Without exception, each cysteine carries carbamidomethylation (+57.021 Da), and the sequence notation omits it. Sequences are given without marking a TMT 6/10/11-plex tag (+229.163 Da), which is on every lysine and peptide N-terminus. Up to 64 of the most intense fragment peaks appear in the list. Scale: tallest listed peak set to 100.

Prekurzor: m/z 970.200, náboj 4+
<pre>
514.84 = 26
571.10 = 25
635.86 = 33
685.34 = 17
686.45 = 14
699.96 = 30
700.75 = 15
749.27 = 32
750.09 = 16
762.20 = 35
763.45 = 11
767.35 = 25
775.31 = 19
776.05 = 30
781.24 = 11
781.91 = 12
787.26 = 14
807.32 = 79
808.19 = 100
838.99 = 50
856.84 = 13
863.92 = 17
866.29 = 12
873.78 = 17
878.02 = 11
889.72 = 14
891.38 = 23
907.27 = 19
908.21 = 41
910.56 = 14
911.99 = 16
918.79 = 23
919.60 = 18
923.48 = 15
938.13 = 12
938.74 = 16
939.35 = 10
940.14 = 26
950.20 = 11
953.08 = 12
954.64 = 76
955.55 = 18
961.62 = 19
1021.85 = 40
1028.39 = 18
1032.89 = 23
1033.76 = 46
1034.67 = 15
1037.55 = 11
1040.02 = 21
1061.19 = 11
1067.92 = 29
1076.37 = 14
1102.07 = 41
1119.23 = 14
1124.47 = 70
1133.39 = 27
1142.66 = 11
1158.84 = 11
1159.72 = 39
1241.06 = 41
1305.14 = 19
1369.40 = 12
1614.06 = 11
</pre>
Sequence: SGCIDEHLEQYDCVESLPNAQTESHPEM[Oxidation]K [0.99]
Elemental formula: C156[13C]8H255N41[15N]2O59S3; Calculated mass: 3876.7647 Da; Backbone bonds with an ion: 14 of 28; Organism: Paratrimastix pyriformis; Measured neutral mass: 3876.771 Da
Fragment annotation: b7²⁺ = 514.84; b8²⁺ = 571.10; b9²⁺ = 635.86; b10²⁺ = 699.96; y4 = 749.27; y4 M+1 = 750.09; b5 = 762.20; b11²⁺ = 781.24; y12²⁺ = 807.32; b12²⁺ = 838.99; b6 = 891.38; y14²⁺ or y21-H2O³⁺ = 907.27; b13²⁺ = 918.79; y16²⁺ = 1021.85; b7 = 1028.39; b15²⁺ = 1032.89; b16²⁺ or b26³⁺ = 1076.37; b27³⁺ = 1119.23; b17²⁺ = 1133.39; y18²⁺ = 1158.84; y19²⁺ = 1241.06; y21²⁺ = 1369.40; b26²⁺ = 1614.06

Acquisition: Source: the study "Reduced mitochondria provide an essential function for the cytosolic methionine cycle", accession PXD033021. Sampled organism(s): Paratrimastix pyriformis. Sample details: material: cells; tmt channels: differential centrifugation subcellular fractions (LOPIT). Protein digestion was performed with trypsin. Data were collected with CID fragmentation on Orbitrap Fusion. The fragment scans are low resolution (about ±0.5 m/z).